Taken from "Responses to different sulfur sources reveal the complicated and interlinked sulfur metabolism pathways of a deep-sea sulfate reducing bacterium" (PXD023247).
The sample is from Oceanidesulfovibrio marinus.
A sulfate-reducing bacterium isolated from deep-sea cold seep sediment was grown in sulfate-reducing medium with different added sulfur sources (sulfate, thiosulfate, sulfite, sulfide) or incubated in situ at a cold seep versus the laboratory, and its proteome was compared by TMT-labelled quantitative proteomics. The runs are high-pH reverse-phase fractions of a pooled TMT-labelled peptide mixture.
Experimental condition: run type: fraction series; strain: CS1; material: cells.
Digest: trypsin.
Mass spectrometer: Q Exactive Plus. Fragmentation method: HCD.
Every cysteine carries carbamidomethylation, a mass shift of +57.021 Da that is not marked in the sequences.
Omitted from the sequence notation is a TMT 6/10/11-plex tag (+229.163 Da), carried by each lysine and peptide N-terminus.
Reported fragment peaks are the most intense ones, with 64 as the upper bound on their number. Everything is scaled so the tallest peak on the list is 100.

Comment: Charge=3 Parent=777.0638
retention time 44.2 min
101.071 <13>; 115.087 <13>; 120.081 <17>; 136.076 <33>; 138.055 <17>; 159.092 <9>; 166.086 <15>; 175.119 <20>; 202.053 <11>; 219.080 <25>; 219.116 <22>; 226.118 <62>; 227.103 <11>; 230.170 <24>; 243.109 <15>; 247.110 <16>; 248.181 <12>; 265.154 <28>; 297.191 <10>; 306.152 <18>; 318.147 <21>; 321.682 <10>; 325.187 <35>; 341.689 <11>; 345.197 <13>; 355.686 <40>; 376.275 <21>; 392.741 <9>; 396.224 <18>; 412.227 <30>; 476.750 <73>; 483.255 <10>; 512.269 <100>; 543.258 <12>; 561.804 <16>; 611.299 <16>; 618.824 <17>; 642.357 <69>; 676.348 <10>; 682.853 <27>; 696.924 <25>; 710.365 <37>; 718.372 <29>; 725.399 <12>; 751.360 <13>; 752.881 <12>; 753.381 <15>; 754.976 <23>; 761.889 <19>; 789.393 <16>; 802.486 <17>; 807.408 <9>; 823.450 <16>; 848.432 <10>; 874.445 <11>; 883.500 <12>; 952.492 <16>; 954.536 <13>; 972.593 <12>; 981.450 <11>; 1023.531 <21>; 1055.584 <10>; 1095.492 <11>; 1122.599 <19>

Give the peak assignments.
- y1, 166.086
- y2, 265.154
- y7, 807.408
- b1, 345.197
- b3, 611.299
- b3²⁺, 306.152
- b4, 710.365
- b4²⁺, 355.686
- b5, 823.450
- b5²⁺, 412.227
- b6, 952.492
- b6²⁺, 476.750
- b7, 1023.531
- b7²⁺, 512.269
- b8, 1122.599
- b8²⁺, 561.804
- b9²⁺, 618.824
- b10²⁺, 682.853
- b11²⁺, 718.372
- b12²⁺, 761.889
- b12-H2O²⁺, 752.881
- b12-NH3²⁺, 753.381
- NQ internal, 243.109
- P[Oxidation]QVAM internal, 543.258
- imm Q, 101.071
- imm F, 120.081
- tag ion, 230.170

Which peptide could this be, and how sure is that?
DHEVIEAVNQASP[Oxidation]QVAMVF - good, 90%; else DHEVIEAVNQASPQVAM[Oxidation]VF - speculative, 10%
Too few site-determining ions to place the modification firmly.